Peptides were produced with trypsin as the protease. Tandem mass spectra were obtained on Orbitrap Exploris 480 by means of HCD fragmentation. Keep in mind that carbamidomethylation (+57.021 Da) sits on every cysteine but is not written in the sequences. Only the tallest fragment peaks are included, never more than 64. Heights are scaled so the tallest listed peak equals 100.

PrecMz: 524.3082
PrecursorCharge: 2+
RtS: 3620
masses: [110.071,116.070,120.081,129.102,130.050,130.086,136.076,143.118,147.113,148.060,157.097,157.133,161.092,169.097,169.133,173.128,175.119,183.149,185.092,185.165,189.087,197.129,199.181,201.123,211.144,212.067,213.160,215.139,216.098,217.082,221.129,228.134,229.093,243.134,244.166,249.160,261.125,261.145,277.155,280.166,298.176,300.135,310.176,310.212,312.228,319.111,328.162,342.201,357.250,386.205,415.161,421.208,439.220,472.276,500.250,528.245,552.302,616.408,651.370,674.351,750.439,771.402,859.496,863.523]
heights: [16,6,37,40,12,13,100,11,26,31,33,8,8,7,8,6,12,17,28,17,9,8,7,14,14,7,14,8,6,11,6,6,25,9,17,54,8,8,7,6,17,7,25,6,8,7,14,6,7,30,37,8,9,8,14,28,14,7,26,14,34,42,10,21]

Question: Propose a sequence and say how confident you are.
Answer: SPLVVLEYK
Probability: 99%
Lower-ranked matches: none found

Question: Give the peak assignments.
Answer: 129.102 is y(1)-H2O, 130.086 is y(1)-NH3, 136.076 is immonium Y, 147.113 is y(1), 157.097 is a(2), 185.092 is b(2), 280.166 is b(3)-H2O, 298.176 is b(3), 310.176 is y(2), 310.212 is int PLV, 312.228 is int LVV, 342.201 is int VLE, 421.208 is y(3)-H2O, 439.220 is y(3), 472.276 is y(8)-NH3++, 552.302 is y(4), 651.370 is y(5), 750.439 is y(6), 863.523 is y(7)